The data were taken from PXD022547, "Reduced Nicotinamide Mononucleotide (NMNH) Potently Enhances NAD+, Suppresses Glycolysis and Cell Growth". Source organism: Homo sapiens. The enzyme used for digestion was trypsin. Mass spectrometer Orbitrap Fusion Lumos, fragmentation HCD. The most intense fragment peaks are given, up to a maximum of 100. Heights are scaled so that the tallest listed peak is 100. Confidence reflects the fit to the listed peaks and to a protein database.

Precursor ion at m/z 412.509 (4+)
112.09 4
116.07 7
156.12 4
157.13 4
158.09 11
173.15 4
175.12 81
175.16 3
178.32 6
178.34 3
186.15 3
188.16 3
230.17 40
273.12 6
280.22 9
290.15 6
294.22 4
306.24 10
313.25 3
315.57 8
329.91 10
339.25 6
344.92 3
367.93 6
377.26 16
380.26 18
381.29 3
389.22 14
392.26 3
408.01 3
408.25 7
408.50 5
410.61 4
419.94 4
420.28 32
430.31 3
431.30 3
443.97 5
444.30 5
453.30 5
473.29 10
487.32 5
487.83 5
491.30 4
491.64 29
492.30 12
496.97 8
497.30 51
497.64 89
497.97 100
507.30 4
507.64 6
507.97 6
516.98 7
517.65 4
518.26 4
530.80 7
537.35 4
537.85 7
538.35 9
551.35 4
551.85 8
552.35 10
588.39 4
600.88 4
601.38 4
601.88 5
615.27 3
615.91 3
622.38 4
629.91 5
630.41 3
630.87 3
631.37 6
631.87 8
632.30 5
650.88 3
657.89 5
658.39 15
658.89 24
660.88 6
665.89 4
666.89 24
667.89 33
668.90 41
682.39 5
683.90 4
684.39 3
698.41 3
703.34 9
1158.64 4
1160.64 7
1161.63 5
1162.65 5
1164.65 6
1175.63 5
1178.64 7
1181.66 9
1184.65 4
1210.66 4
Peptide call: [TMT6plex]-K[TMT6plex]K[TMT6plex]ANEVDR - 0.99
PTMs: a TMT 6/10/11-plex tag on the N-terminus, a TMT 6/10/11-plex tag on K1 and a TMT 6/10/11-plex tag on K2
Molecular formula: C63[13C]12H130N17[15N]3O20
Theoretical neutral mass: 1646.0084 Da
Matched intensity: 29%
Bond coverage: 7 of 7
Order taken from the database: none
Annotation: 112.09: Imm-R-NH3, 158.09: y1-NH3, 175.12: y1, 230.17: whole tag, 273.12: y2-NH3, 290.15: y2, 294.22: b1²⁺, 315.57: b2³⁺, 339.25: b3³⁺, 377.26: b4³⁺, 389.22: y3, 408.01: precursor-H2O⁴⁺, 408.25: precursor-NH3⁴⁺, 408.50: precursor-NH3⁴⁺ M+1, 420.28: b5³⁺, 453.30: b6³⁺, 491.64: b7³⁺, 518.26: y4, 530.80: y7²⁺, 615.27: y5-NH3, 629.91: b5²⁺, 632.30: y5, 703.34: y6